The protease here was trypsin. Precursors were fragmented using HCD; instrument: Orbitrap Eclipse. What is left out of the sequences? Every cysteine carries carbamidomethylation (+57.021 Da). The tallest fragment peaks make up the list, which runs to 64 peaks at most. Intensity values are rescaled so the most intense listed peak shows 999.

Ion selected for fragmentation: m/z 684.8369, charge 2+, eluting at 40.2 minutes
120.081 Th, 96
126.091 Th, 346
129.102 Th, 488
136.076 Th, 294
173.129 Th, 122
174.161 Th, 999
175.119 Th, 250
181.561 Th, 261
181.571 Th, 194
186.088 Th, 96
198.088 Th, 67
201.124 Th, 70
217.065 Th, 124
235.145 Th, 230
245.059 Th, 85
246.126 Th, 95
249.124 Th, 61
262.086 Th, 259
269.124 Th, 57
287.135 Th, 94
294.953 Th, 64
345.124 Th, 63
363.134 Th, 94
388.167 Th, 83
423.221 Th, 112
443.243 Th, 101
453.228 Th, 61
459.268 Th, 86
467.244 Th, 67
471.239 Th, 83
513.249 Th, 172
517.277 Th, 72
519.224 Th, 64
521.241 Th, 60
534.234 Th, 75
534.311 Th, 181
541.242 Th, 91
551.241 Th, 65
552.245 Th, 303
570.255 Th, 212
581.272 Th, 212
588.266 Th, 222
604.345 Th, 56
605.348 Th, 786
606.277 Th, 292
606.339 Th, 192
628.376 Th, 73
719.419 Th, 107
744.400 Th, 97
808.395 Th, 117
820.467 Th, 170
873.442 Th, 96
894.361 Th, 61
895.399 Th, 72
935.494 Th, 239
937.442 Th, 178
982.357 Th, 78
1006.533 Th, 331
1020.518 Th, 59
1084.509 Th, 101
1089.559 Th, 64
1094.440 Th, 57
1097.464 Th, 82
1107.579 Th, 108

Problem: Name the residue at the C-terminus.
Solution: That is arginine (R).

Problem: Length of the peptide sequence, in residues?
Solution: 11 amino acid residues.

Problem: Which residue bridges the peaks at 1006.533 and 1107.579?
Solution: The gap comes to 101.046. The residue that fits is threonine (T), residue mass 101.048.

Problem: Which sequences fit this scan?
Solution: M[+15.9949]NTADTLFK[+42.0106]NR
Estimated confidence: near certain, 99%
Alternatives: none in contention

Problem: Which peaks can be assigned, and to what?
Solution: 120.081 is imm(F), 126.091 is imm(K(ac)-NH3), 175.119 is y1, 198.088 is b2-CH4SO, 245.059 is b2-NH3, 262.086 is b2, 269.124 is int NTA-H2O, 287.135 is int NTA, 345.124 is b3-H2O, 363.134 is b3, 459.268 is y3, 606.339 is y4, 719.419 is y5, 820.467 is y6, 935.494 is y7, 1006.533 is y8, 1089.559 is y9-H2O, 1107.579 is y9

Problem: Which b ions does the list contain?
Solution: b2 and b3.